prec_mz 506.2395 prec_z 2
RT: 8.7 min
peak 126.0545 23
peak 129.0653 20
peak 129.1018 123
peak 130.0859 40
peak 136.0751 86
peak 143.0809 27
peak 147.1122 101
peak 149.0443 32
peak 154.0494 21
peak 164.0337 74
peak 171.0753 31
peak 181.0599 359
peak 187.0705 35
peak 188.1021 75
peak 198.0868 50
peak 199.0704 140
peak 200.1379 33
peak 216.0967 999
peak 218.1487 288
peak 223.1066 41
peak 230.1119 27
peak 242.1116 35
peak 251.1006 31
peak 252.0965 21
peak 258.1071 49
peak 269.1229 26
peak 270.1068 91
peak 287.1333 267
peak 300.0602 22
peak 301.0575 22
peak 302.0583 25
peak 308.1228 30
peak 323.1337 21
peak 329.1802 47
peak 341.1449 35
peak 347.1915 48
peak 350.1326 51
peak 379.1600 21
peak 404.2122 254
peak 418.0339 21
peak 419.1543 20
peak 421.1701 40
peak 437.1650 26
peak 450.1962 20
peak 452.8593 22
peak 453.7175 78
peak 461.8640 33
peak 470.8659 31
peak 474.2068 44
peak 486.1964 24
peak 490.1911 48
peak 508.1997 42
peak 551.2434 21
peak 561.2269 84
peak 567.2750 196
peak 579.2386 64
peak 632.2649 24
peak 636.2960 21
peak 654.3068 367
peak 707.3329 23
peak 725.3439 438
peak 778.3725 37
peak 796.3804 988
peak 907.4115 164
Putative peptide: SQAASYGEAK 0.99
Modifications: none | Molecular formula: C42H66N12O17 | Explained intensity: 82% | Bond coverage: 8 of 9 | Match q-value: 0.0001 | Species: Mus musculus | Stretches of unproven order: S1-Q2
Annotation: 129.1018 y1-H2O, 130.0859 y1-NH3, 136.0751 imm. Y, 143.0809 int. AA, 147.1122 y1, 187.0705 int. GE, 188.1021 a2, 198.0868 b2-H2O, 199.0704 b2-NH3, 200.1379 y2-H2O, 216.0967 b2, 218.1487 y2, 223.1066 int. SY-CO, 230.1119 int. AAS, 251.1006 int. SY, 258.1071 int. GEA, 269.1229 b3-H2O, 270.1068 b3-NH3, 287.1333 b3, 308.1228 int. SYG, 329.1802 y3-H2O, 341.1449 b4-NH3, 347.1915 y3, 350.1326 int. YGE, 379.1600 int. ASYG, 404.2122 y4, 421.1701 int. YGEA, 437.1650 int. SYGE, 453.7175 y9-H2O++, 567.2750 y5, 636.2960 y6-H2O, 654.3068 y6, 707.3329 y7-H2O, 725.3439 y7, 778.3725 y8-H2O, 796.3804 y8, 907.4115 y9-NH3

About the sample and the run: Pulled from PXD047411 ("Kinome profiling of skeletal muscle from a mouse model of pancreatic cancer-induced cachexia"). Sample: Mus musculus. The study examines how pancreatic cancer-induced cachexia changes the active kinome of skeletal muscle. Mice received orthotopic pancreatic cancer cells or a sham surgery. Quadriceps muscle was collected when tumour-bearing mice showed cachexia and was profiled by kinase inhibitor bead enrichment and LC-MS/MS. Sample details: strain: C57BL/6J; material: quadriceps muscle; extract: multiplexed kinase inhibitor bead enrichment. Protein digestion was performed with trypsin. Fragmentation by HCD; spectra measured on Q Exactive HF.